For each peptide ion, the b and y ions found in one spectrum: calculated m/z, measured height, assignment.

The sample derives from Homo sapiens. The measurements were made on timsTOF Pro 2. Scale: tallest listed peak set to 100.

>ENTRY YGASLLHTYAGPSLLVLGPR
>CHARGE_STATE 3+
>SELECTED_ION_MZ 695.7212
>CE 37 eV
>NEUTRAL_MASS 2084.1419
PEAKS
  1544.811 : 26 (b15)
  1480.827 : 16 (y14)
  1431.727 : 30 (b14)
  1343.768 : 19 (y13)
  1318.643 : 22 (b13)
  1134.558 : 28 (b11)
  1079.657 : 8 (y11)
  1077.536 : 59 (b10)
  1008.620 : 26 (y10)
  1006.499 : 33 (b9)
  961.547 : 49 (y19++)
  951.599 : 33 (y9)
  933.036 : 31 (y18++)
  897.517 : 45 (y17++)
  878.985 : 50 (b17++)
  854.546 : 98 (y8)
  843.436 : 32 (b8)
  797.459 : 36 (y15++)
  767.514 : 32 (y7)
  740.917 : 100 (y14++)
  716.367 : 40 (b14++)
  672.388 : 20 (y13++)
  659.825 : 42 (b13++)
  654.430 : 91 (y6)
  605.329 : 41 (b6)
  541.346 : 69 (y5)
  476.303 : 50 (y9++)
  442.277 : 52 (y4)
  329.193 : 51 (y3)
  292.129 : 88 (b3)
  221.092 : 44 (b2)

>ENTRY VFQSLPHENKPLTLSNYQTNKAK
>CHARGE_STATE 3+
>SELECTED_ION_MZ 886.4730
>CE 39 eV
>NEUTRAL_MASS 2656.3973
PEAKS
  1166.616 : 38 (y10)
  1142.108 : 40 (y20++)
  1098.592 : 49 (y19++)
  1053.532 : 32 (y9)
  1042.050 : 100 (y18++)
  985.013 : 36 (b17++)
  938.473 : 28 (b8)
  852.457 : 31 (y7)
  746.401 : 47 (b13++)
  739.404 : 63 (y13++)
  695.878 : 66 (b12++)
  689.394 : 53 (y6)
  583.812 : 40 (y10++)
  575.319 : 52 (b5)
  561.336 : 63 (y5)
  462.235 : 34 (b4)

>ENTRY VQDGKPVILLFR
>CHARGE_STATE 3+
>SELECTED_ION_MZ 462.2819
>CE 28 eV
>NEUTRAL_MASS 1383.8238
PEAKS
  857.561 : 42 (y7)
  760.508 : 39 (y6)
  724.399 : 100 (b7)
  661.440 : 74 (y5)
  643.385 : 56 (y11++)
  625.330 : 46 (b6)
  548.355 : 40 (y4)
  532.329 : 46 (b10++)
  528.278 : 27 (b5)
  435.271 : 65 (y3)
  429.284 : 69 (y7++)

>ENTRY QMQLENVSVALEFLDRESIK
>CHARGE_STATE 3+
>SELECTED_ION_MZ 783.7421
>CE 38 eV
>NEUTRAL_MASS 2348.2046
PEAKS
  1506.816 : 17 (y13)
  1320.716 : 30 (y11)
  1136.595 : 18 (y9)
  1111.080 : 46 (y19++)
  1045.560 : 27 (y18++)
  1045.515 : 50 (b18++)
  1007.552 : 17 (y8)
  981.531 : 100 (y17++)
  924.989 : 35 (y16++)
  860.484 : 50 (y7)
  860.467 : 51 (y15++)
  843.403 : 15 (b7)
  803.446 : 40 (y14++)
  753.912 : 48 (y13++)
  747.400 : 33 (y6)
  710.396 : 49 (y12++)
  660.862 : 44 (y11++)
  632.373 : 24 (y5)
  630.292 : 38 (b5)
  625.343 : 42 (y10++)
  568.801 : 52 (y9++)
  501.249 : 31 (b4)
  430.745 : 46 (y7++)
  388.165 : 22 (b3)

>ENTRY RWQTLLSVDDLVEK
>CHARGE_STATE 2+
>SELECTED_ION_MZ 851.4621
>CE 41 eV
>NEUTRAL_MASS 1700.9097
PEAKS
  1426.769 : 38 (b12)
  1231.678 : 23 (y11)
  1214.616 : 33 (b10)
  1099.589 : 43 (b9)
  904.462 : 81 (y8)
  685.378 : 94 (b5)
  603.335 : 46 (y5)
  572.294 : 100 (b4)
  276.155 : 66 (y2)

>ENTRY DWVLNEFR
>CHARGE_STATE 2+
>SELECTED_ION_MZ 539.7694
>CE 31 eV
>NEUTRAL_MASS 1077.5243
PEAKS
  777.425 : 87 (y6)
  678.357 : 100 (y5)
  565.273 : 39 (y4)
  514.266 : 46 (b4)
  401.182 : 34 (b3)
  322.187 : 33 (y2)
  302.114 : 36 (b2)

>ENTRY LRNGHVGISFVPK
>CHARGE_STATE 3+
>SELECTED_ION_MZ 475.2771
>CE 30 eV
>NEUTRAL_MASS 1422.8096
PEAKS
  1081.590 : 16 (b10)
  847.490 : 34 (b8)
  747.440 : 31 (y7)
  734.406 : 33 (b7)
  578.316 : 100 (b5)
  577.334 : 24 (y5)
  541.299 : 54 (b10++)
  467.764 : 72 (b9++)
  441.257 : 38 (b4)
  367.706 : 69 (b7++)
  343.234 : 42 (y3)
  339.196 : 31 (b6++)
  289.662 : 75 (b5++)
  244.166 : 56 (y2)

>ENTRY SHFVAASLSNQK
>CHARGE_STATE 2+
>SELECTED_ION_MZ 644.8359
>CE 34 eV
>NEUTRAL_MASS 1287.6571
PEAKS
  1064.573 : 77 (y10)
  917.505 : 100 (y9)
  900.457 : 58 (b9)
  818.437 : 80 (y8)
  813.425 : 39 (b8)
  747.400 : 18 (y7)
  700.341 : 69 (b7)
  676.362 : 44 (y6)
  613.309 : 63 (b6)
  589.330 : 41 (y5)
  476.246 : 73 (y4)
  471.235 : 44 (b4)
  372.167 : 80 (b3)
  225.098 : 76 (b2)

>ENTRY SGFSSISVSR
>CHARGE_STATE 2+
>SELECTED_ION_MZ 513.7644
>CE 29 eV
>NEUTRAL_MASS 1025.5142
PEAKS
  939.489 : 21 (y9)
  882.468 : 18 (y8)
  735.400 : 100 (y7)
  648.367 : 48 (y6)
  561.336 : 35 (y5)
  466.193 : 26 (b5)
  448.251 : 59 (y4)
  379.161 : 16 (b4)
  361.219 : 26 (y3)
  292.129 : 19 (b3)
  262.151 : 34 (y2)

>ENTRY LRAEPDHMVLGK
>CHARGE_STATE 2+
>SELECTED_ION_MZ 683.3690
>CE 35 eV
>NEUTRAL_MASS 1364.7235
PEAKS
  1162.604 : 48 (b10)
  1049.520 : 99 (b9)
  950.451 : 49 (b8)
  896.466 : 67 (y8)
  819.411 : 38 (b7)
  684.386 : 60 (y6)
  682.352 : 5 (b6)
  547.327 : 63 (y5)
  470.272 : 60 (b4)
  416.287 : 60 (y4)
  317.218 : 100 (y3)
  270.192 : 53 (b2)

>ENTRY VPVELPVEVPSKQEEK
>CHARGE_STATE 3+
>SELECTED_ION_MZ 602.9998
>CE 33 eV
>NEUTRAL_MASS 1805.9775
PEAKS
  1269.668 : 16 (y11)
  1172.616 : 30 (y10)
  1073.547 : 28 (y9)
  962.556 : 26 (b9)
  944.505 : 21 (y8)
  863.487 : 28 (b8)
  854.462 : 39 (y15++)
  845.436 : 85 (y7)
  805.935 : 41 (y14++)
  766.422 : 60 (b14++)
  756.401 : 69 (y13++)
  748.384 : 74 (y6)
  734.445 : 25 (b7)
  691.880 : 68 (y12++)
  661.352 : 37 (y5)
  635.376 : 27 (b6)
  635.338 : 63 (y11++)
  586.812 : 34 (y10++)
  538.324 : 100 (b5)
  533.257 : 81 (y4)
  472.756 : 45 (y8++)
  425.239 : 64 (b4)
  423.222 : 82 (y7++)